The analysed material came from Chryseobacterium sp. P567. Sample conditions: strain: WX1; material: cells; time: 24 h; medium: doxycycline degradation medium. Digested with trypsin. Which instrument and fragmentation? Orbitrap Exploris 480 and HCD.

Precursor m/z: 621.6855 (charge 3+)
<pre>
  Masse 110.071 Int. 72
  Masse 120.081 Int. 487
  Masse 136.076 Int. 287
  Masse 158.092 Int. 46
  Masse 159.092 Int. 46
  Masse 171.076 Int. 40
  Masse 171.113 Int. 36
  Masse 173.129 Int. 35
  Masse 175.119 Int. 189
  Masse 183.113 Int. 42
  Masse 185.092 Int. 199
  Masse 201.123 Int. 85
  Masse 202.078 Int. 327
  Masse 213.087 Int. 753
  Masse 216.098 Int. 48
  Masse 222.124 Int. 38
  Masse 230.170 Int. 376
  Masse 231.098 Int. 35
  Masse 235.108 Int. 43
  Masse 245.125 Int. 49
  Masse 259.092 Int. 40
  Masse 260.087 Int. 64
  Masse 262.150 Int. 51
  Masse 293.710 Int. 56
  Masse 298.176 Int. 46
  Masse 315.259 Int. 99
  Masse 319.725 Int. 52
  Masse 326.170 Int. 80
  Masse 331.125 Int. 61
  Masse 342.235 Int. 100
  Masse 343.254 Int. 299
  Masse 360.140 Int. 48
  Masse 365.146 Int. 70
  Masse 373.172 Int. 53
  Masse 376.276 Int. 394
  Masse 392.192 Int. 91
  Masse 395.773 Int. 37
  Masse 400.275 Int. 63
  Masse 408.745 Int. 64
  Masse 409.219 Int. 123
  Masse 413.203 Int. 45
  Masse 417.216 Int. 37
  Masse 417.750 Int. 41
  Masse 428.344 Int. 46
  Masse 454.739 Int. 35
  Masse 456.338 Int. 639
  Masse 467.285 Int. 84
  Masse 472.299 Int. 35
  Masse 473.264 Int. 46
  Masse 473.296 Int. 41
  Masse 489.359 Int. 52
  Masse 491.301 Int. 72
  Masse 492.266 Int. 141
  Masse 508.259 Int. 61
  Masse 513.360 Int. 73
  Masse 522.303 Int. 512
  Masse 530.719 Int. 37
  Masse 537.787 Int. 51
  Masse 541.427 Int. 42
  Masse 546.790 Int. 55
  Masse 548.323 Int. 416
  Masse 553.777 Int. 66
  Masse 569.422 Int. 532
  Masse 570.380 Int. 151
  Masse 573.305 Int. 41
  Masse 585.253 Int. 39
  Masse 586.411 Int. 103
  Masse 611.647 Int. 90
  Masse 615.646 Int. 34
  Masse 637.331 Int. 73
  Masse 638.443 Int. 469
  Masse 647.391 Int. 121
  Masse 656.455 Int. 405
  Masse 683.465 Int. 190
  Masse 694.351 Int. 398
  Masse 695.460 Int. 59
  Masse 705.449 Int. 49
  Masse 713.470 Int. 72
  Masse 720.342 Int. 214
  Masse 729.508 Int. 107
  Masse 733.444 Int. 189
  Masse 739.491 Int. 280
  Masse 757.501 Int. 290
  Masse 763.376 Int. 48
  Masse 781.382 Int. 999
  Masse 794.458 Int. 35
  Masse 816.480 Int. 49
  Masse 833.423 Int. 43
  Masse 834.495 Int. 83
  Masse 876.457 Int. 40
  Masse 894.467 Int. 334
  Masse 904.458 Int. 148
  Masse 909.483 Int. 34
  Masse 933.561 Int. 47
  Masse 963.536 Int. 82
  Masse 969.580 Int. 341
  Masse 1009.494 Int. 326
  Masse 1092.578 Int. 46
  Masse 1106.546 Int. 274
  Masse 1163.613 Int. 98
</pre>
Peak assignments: 120.081: Imm-F; 158.092: y1-NH3+; 173.129: internal IS-CO; 175.119: y1+; 183.113: internal IS-H2O; 185.092: internal PD-CO; 201.123: internal IS; 213.087: internal PD; 230.170: tag ion; 235.108: internal FS; 245.125: y2-NH3+; 260.087: internal SGD; 262.150: y2+; 315.259: a1+; 326.170: internal PDI; 343.254: b1+; 373.172: internal DISG; 392.192: y3-NH3+; 409.219: y3+; 413.203: internal PDIS; 428.344: a2+; 456.338: b2+; 522.303: y4+; 541.427: a3+; 553.777: y10++; 569.422: b3+; 585.253: internal PDISGD; 637.331: y5+; 638.443: b4-H2O+; 656.455: b4+; 694.351: y6+; 729.508: a5+; 739.491: b5-H2O+; 757.501: b5+; 763.376: y7-H2O+; 781.382: y7+; 876.457: y8-H2O+; 894.467: y8+; 969.580: b7+; 1009.494: y9+; 1106.546: y10+
Best candidate: (+229.16)-ILISTPDISGDIFSR
Estimated confidence: moderate
Close rivals: (+229.16)-ILISTPDISGDLFSR (very weak)
The I/L forms fit the peaks equally well.
Neutral mass: 1862.035 Da